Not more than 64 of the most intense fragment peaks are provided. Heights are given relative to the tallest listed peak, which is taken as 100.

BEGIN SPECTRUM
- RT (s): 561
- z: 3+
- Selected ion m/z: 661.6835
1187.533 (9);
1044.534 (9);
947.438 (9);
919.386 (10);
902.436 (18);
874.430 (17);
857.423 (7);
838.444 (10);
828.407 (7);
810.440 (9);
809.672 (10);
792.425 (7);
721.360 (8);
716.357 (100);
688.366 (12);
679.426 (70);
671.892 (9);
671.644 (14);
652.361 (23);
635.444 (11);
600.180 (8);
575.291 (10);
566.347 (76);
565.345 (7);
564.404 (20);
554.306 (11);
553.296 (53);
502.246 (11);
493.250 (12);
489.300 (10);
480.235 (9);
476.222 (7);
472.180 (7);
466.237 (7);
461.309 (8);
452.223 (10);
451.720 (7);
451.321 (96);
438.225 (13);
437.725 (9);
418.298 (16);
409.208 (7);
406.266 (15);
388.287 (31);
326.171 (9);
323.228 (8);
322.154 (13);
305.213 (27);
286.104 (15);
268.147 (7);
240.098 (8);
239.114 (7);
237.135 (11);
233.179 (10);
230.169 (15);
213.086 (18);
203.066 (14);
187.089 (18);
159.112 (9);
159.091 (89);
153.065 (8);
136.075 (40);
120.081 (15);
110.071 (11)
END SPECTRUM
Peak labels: 136.08 imm. Y; 159.09 imm. W; 203.07 int(DS); 305.21 whole tag; 406.27 b1; 451.32 y1; 489.30 b2-CH4SO; 553.30 b2; 566.35 y2; 652.36 b3-CH4SO; 679.43 y3; 688.37 a3; 716.36 b3; 838.44 b4-CH4SO; 902.44 b4; 1187.53 b7-H2O
Best candidate: [TMTpro]-TM[Oxidation]YWTDSVLDK[TMTpro] (confident, 99%)
PTMs: a TMTpro tag on the N-terminus, oxidation on M2 and a TMTpro tag on K11
Formula: C77[13C]14H141N15[15N]4O27S
Monoisotopic mass: 1982.0316 Da
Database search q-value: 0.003
Source protein: Nidogen-2 (NID2, Q14112)
Residues: 1199-1209
Taxon: Homo sapiens
Order not fixed by the main ion series: T5-V8

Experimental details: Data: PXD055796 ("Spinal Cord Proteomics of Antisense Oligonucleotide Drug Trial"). The sample was sourced from Homo sapiens. Sample details: run type: fraction series; material: spinal cord tissue; extract: high-pH reversed-phase peptide fraction; fraction: 86. The proteins had been digested by trypsin. Which instrument and fragmentation? Orbitrap Astral and HCD.